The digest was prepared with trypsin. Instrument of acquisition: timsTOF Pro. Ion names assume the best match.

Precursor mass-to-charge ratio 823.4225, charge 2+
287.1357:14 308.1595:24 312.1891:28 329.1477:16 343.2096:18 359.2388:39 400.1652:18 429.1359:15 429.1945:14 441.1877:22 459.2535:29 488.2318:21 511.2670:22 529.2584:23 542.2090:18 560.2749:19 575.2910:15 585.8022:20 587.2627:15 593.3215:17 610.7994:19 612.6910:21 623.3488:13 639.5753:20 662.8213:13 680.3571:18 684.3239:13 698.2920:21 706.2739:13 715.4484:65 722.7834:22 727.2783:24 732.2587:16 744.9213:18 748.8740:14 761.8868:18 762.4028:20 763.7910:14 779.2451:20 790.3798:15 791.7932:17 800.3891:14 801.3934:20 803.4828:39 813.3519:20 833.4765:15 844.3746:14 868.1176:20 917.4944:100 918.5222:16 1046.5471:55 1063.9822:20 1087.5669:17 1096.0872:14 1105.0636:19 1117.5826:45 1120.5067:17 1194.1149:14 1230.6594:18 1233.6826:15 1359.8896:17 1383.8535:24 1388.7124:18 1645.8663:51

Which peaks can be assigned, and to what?
287.14 → b4
359.24 → y3
429.19 → LAED internal
459.25 → y9^2+
529.26 → b6
680.36 → y13^2+
715.45 → y7
844.37 → b9
917.49 → y9
1046.55 → y10
1117.58 → y11
1230.66 → y12

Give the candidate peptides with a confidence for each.
1. SAAGELAEDSGLSVLAR: 99%

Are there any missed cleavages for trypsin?
No.

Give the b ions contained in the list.
b4, b6 and b9.

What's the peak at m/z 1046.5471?
Peak at m/z 1046.5471, assigned y10: the last 10 residues (EDSGLSVLAR), charge 1+.

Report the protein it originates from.
EF-hand domain family member D2 (EFHD2, A0A060WKP5, Oncorhynchus mykiss), residues 156 to 172; the same sequence is also encoded elsewhere (other genes: 2).